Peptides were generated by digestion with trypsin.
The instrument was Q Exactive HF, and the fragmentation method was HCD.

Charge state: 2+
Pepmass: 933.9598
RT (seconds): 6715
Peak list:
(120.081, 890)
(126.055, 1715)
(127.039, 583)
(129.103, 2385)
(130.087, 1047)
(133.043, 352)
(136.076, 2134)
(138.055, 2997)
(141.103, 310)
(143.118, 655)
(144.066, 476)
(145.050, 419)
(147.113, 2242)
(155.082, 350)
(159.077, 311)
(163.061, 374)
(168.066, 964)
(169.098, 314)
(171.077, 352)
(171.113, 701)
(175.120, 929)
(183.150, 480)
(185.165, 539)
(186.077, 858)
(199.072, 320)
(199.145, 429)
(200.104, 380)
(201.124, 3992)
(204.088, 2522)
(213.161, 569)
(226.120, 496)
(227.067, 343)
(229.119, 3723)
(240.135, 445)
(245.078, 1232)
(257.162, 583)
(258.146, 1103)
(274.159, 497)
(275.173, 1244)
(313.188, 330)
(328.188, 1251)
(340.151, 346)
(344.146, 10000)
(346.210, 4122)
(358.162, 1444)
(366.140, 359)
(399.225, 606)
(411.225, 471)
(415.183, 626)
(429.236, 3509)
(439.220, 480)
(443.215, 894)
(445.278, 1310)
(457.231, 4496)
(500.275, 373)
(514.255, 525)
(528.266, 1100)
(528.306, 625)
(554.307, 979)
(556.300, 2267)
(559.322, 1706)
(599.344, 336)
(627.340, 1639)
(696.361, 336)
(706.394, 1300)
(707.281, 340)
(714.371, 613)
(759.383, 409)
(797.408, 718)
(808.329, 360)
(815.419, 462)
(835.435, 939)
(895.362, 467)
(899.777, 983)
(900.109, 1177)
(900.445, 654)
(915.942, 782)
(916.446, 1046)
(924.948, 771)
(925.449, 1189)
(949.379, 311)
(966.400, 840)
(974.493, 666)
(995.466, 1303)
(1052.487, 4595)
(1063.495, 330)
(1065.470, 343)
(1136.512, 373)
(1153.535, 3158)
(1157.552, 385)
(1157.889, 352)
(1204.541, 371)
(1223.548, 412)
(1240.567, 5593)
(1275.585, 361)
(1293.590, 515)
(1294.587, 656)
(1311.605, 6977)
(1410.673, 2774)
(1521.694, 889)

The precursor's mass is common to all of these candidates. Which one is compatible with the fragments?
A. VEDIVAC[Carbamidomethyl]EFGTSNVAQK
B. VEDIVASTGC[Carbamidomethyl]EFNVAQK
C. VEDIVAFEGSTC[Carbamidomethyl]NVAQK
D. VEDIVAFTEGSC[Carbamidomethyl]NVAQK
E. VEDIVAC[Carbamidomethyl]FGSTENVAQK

VEDIVASTGC[Carbamidomethyl]EFNVAQK (B).

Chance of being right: 99%
Fragment annotation: 147.113 is y(1) +K; 275.173 is y(2) +Q; 346.210 is y(3) +A; 445.278 is y(4) +V; 559.322 is y(5) +N; 706.394 is y(6) +F; 835.435 is y(7) +E; 995.466 is y(8) +C[Carbamidomethyl]; 1052.487 is y(9) +G; 1153.535 is y(10) +T; 1240.567 is y(11) +S; 1311.605 is y(12) +A; 1410.673 is y(13) +V; 229.119 is b(2) +VE; 344.146 is b(3) +D; 457.231 is b(4) +I; 556.300 is b(5) +V; 627.340 is b(6) +A; 714.371 is b(7) +S; 815.419 is b(8) +T; 1521.694 is b(14); 129.103 is y(1)-H2O; 130.087 is y(1)-NH3; 257.162 is y(2)-H2O; 258.146 is y(2)-NH3; 1136.512 is y(10)-NH3; 1223.548 is y(11)-NH3; 1293.590 is y(12)-H2O; 1294.587 is y(12)-NH3; 439.220 is b(4)-H2O; 696.361 is b(7)-H2O; 797.408 is b(8)-H2O; 201.124 is a(2); 429.236 is a(4); 528.306 is a(5); 599.344 is a(6); 924.948 is precursor-H2O++; 143.118 is int VA-CO; 159.077 is int AS; 171.113 is int VA; 185.165 is int IV-CO; 200.104 is int AQ; 213.161 is int IV; 227.067 is int ED-H2O; 245.078 is int ED; 328.188 is int DIV; 340.151 is int EDI-H2O; 358.162 is int EDI; 399.225 is int DIVA; 120.081 is imm F; 133.043 is imm C(cam); 925.449 is precursor-H2O++ isotope